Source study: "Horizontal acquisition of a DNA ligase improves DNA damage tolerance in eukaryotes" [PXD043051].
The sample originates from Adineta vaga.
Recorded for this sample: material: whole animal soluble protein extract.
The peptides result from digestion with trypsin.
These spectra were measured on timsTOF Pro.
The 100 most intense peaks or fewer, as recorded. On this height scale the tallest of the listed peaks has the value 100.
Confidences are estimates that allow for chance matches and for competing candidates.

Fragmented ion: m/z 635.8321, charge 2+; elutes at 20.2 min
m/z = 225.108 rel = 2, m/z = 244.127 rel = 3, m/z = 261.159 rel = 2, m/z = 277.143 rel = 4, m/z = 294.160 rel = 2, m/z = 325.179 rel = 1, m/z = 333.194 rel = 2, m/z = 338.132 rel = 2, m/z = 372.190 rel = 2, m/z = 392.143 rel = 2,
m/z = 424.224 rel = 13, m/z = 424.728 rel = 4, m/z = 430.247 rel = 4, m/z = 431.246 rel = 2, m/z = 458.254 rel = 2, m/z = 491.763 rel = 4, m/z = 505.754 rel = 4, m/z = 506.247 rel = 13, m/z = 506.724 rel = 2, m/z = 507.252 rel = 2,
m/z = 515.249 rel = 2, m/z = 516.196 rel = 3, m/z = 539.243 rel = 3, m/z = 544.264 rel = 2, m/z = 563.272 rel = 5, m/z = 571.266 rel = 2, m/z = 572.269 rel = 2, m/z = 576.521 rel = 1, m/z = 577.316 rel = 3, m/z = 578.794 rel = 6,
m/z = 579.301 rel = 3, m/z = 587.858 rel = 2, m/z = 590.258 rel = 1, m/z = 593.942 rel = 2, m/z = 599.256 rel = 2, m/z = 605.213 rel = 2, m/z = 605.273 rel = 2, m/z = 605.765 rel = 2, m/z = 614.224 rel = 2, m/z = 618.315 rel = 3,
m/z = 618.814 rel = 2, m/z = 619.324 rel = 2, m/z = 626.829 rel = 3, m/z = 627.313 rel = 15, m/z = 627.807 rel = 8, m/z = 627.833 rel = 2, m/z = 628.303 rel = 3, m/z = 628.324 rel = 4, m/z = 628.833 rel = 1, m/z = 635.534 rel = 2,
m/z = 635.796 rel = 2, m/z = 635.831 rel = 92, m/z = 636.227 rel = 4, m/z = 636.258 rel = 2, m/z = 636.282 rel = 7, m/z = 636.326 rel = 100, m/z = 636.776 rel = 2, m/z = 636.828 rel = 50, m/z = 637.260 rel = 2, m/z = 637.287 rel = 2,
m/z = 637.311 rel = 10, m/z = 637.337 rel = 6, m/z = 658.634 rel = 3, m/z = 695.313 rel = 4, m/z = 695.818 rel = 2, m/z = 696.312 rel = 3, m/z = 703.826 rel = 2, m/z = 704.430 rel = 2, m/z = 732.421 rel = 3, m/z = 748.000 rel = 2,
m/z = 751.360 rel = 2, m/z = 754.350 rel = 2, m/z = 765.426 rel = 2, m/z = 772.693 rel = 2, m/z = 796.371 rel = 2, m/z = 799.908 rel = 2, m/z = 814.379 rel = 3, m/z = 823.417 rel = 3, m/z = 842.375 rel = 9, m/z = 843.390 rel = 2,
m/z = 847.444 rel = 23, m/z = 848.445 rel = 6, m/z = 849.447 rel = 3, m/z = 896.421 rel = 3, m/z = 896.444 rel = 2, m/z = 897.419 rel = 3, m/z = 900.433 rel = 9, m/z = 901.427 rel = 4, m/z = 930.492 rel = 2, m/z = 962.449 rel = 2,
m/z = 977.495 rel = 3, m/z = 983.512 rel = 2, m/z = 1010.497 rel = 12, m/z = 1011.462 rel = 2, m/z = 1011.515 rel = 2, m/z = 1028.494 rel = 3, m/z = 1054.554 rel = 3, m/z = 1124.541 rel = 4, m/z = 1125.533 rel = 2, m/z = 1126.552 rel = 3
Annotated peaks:
244.127 → y2-17
261.159 → y2
277.143 → b2-17
424.224 → y3
505.754 → b8(2+)
506.247 → b4
507.252 → b4+i
539.243 → y4
626.829 → parent-18(2+)
627.313 → parent-17(2+)
635.831 → parent(2+)
732.421 → b6
765.426 → y6
847.444 → b7
848.445 → b7+i
849.447 → b7+2i
977.495 → y8
1010.497 → b8
1124.541 → b9
Leading candidate: HRPDLLDYNK
Certainty: firm
Elemental formula: C56H87N17O17; Theoretical neutral mass: 1269.6466 Da; Explained intensity: 36%; Backbone bonds with an ion: 6 of 9; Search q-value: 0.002; Precursor neutral mass: 1269.650 Da; Order not fixed by the main ion series: H1-R2, P3-D4